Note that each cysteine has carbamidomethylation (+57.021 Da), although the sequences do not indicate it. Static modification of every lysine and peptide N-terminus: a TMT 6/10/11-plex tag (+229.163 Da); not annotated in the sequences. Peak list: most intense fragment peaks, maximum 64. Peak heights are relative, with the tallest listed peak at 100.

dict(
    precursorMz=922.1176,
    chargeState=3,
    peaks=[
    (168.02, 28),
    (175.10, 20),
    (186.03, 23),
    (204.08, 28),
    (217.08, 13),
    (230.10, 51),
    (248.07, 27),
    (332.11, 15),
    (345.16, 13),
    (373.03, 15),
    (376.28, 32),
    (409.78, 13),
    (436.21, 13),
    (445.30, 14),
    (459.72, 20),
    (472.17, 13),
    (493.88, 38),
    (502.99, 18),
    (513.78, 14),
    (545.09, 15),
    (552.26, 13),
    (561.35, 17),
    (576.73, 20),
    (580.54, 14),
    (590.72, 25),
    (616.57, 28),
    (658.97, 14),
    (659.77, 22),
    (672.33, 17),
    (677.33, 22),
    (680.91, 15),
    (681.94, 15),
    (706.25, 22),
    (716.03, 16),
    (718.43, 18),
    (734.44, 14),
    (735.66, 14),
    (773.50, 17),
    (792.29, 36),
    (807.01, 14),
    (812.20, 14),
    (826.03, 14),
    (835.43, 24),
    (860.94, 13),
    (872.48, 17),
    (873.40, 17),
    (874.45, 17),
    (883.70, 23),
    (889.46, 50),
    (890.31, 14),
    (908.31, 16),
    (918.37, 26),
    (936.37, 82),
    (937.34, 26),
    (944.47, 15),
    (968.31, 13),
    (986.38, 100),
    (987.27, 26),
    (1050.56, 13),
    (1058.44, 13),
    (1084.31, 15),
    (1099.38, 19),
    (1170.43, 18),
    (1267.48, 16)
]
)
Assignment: VSSSSGTTPFSSAAALPPGSYAS(+79.97)LGR
Estimated probability: 70%
Other possibilities: VSSSSGTTPFSSAAALPPGS(+79.97)YASLGR, probability 30%
Labelled peaks, assuming the first: y1 at 175.10; y3 at 345.16; y10-H3PO4 2+ at 493.88; b5 at 677.33; y14 2+ or a6 at 706.25; b6 at 734.44; y8-H3PO4 at 792.29; b7 at 835.43; b8-H2O at 918.37; b8 at 936.37; b8 M+1 at 937.34; y10-H3PO4 at 986.38; y10 at 1084.31; b11 or b24 2+ at 1267.48

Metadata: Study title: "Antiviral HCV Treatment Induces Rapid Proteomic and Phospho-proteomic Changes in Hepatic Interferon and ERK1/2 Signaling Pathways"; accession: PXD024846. In terms of species, the sample is from Homo sapiens. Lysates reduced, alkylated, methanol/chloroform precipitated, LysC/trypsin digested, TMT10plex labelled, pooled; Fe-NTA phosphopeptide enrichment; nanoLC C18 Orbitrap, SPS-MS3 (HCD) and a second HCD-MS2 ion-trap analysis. Sample details: material: liver biopsy; clinical group: chronic hepatitis C virus infection; treatment: before and after direct-acting antiviral therapy mixed in TMT plex. MS instrument: Orbitrap Fusion. MS2 resolution: low (0.5 m/z tolerance).